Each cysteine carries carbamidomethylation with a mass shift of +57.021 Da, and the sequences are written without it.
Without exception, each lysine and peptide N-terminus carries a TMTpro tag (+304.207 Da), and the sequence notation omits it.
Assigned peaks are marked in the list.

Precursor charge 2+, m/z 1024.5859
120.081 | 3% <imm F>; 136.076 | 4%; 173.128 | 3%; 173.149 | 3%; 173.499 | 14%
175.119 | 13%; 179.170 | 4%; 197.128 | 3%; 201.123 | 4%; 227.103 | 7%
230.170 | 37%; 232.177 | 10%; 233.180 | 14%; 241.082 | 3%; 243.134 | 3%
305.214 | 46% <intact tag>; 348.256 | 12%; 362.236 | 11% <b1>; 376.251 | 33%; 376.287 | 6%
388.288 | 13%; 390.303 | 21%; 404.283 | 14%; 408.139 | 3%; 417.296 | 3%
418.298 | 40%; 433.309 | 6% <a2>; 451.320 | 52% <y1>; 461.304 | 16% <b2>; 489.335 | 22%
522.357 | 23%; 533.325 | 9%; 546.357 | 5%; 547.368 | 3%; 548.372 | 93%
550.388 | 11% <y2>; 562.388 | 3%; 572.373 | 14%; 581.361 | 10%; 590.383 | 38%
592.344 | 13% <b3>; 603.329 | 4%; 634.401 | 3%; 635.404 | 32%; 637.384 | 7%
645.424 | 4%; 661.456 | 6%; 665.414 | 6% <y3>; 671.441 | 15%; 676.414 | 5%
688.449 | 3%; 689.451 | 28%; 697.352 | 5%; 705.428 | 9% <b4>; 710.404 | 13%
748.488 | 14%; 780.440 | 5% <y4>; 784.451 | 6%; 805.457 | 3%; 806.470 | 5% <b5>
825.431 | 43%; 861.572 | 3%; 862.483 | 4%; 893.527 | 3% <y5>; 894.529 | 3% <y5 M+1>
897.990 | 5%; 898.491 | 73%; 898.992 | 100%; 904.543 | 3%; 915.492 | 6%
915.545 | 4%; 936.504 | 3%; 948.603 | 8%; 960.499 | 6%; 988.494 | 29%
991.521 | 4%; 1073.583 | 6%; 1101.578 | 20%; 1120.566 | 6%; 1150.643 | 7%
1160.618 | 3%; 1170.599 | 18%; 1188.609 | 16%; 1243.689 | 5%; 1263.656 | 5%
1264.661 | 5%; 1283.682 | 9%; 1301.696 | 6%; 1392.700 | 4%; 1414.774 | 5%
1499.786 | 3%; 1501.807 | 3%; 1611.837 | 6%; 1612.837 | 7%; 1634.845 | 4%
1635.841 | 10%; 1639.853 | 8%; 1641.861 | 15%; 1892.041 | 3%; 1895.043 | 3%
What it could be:
  GVMLTTTFLDDVK, strong
PTMs: only the fixed ones
Precursor error: +2.5 ppm
Intensity explained: 15%
Bond coverage: 10 of 12
Protein's organism: Rattus norvegicus
Precursor neutral mass: 2047.157 Da
Order not fixed by the main ion series: T6-F8

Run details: In terms of species, the sample is from Rattus norvegicus. Peptides were generated by digestion with trypsin. The instrument in this experiment was Orbitrap Fusion; ions were fragmented by HCD.